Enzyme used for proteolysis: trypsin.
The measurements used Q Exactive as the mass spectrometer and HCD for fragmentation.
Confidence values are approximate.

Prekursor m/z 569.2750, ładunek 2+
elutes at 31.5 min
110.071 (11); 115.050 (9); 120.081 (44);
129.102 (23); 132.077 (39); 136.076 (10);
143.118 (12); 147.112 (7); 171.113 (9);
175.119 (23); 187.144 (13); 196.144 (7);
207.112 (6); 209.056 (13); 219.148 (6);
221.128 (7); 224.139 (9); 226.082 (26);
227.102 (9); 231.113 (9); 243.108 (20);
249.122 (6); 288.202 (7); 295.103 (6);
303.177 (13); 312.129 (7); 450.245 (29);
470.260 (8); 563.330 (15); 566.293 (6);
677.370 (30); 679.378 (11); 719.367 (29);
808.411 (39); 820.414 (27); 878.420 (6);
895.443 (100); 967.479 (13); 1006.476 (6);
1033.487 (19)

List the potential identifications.
NQSMNLFQR, almost certain, 99%

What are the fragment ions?
175.119 y1
303.177 y2
450.245 y3
563.330 y4
677.370 y5
808.411 y6
895.443 y7
243.108 b2
878.420 y7-NH3
1006.476 y8-NH3
226.082 b2-NH3
312.129 b3-H2O
120.081 imm. F